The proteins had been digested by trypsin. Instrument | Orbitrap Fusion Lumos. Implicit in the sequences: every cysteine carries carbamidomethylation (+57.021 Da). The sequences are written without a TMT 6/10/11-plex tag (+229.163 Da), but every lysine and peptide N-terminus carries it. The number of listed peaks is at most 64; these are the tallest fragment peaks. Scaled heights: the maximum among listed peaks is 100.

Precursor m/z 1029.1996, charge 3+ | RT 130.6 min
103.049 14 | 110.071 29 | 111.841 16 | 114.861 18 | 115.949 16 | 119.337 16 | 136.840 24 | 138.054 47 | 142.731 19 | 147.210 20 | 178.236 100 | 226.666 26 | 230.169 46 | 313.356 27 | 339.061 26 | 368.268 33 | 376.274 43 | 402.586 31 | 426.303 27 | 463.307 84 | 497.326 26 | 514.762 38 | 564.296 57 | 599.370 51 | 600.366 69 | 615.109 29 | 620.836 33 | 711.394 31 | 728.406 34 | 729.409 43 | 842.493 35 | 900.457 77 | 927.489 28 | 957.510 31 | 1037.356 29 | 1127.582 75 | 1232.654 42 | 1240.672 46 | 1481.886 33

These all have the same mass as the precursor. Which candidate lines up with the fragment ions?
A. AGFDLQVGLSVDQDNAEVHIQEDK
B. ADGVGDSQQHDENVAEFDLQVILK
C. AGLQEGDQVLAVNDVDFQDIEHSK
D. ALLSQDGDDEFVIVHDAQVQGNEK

Answer: C
Matched b and y ions: 1 for A, 1 for B, 12 for C and 1 for D.

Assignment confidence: 99%
Peak identities: 110.071 (imm. H); 230.169 (intact tag); 376.274 (y1); 463.307 (y2); 599.370 (b4); 600.366 (y3); 711.394 (b5-NH3); 728.406 (b5); 729.409 (y4); 842.493 (y5); 900.457 (b7); 957.510 (y6); 1127.582 (b9); 1232.654 (y8); 1240.672 (b10)